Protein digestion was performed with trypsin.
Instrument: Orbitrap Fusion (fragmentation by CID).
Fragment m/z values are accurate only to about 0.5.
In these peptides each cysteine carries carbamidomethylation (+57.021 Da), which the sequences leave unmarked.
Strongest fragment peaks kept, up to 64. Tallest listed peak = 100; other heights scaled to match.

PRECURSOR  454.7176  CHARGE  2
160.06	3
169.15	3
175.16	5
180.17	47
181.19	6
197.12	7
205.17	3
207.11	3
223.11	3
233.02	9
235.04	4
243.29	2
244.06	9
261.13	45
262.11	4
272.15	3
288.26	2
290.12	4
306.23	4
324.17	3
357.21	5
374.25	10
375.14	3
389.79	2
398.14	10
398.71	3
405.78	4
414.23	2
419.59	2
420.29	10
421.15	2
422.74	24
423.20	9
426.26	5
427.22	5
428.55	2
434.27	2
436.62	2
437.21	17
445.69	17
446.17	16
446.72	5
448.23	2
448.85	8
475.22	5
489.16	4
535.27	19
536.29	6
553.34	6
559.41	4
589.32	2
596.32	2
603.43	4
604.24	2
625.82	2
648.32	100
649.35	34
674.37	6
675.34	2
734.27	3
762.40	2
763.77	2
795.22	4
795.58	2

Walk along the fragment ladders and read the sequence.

Precursor record: m/z 454.7176 | charge 2+ | neutral mass 907.421 Da.

Stepping through the y ions from the C-terminus, beginning from water plus a proton (19.018):
y1 175.16: +156.14 = R
y2 306.23: +131.07 = M
y3 420.29: +114.06 = N
y4 535.27: +114.98 = D
y5 648.32: +113.05 = L/I
Final y -> MH+: 260.11 = a gap that could be E + M, or F + L/I, or L/I + M(+15.99), or P + Y

b series (read from the N-terminus; start 1.007, a proton):
b2 261.13: +260.12 = a gap that could be E + M, or F + L/I, or L/I + M(+15.99), or P + Y
b3 374.25: +113.12 = L/I
b5 603.43: +229.18 = a gap that could be D + N, or K/Q + T
b6 734.27: +130.84 = M
Beyond the last b ion, up to the whole peptide (MH+, less water): 156.15 = R

These steps get as far as <gap 260.12>LDNMR, leaving the gaps open. L = Leu or Ile.

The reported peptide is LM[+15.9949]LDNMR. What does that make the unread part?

- LM[+15.9949]: calculated 260.119, observed 260.12
Its calculated mass is 907.426 Da, and the precursor gives 907.421.

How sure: 99%
Identified fragments: 175.16 [y1], 233.02 [a2], 261.13 [b2], 288.26 [y2-18], 306.23 [y2], 374.25 [b3], 375.14 [b3 M+1], 398.14 [y6^2+], 420.29 [y3], 421.15 [y3 M+1], 445.69 [prec-18^2+], 535.27 [y4], 536.29 [y4 M+1], 603.43 [b5], 648.32 [y5], 649.35 [y5 M+1], 734.27 [b6]